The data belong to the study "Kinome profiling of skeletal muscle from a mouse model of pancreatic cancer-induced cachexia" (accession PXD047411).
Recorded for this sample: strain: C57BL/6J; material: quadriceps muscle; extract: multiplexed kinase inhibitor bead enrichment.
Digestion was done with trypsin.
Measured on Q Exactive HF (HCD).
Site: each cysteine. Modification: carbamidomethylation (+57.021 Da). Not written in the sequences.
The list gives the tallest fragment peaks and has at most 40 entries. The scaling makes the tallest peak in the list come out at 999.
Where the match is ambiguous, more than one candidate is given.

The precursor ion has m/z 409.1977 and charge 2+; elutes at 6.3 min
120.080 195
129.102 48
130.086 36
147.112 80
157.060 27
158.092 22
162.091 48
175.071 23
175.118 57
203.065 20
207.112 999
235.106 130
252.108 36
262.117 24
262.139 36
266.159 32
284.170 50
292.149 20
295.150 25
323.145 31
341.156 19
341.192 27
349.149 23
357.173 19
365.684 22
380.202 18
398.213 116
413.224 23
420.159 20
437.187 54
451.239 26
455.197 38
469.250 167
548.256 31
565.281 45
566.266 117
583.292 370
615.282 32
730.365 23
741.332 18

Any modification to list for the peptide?
Nope.

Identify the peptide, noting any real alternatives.
- SFNAGGHK, firm

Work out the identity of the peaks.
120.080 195 Imm-F
129.102 48 y1-H2O
130.086 36 y1-NH3
147.112 80 y1
157.060 27 none
158.092 22 none
162.091 48 none
175.071 23 none
175.118 57 none
203.065 20 none
207.112 999 a2
235.106 130 b2
252.108 36 GGH internal
262.117 24 FN internal
262.139 36 none
266.159 32 y2-H2O
284.170 50 y2
292.149 20 y6^2
295.150 25 none
323.145 31 AGGH internal
341.156 19 none
341.192 27 y3
349.149 23 b3
357.173 19 y7-NH3^2
365.684 22 y7^2
380.202 18 y4-H2O
398.213 116 y4
413.224 23 none
420.159 20 none
437.187 54 none
451.239 26 none
455.197 38 none
469.250 167 y5
548.256 31 none
565.281 45 none
566.266 117 y6-NH3
583.292 370 y6
615.282 32 none
730.365 23 y7
741.332 18 none

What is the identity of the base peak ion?
What appears at m/z 207.112 is a2, namely the first 2 residues (SF), charge 1+, minus CO.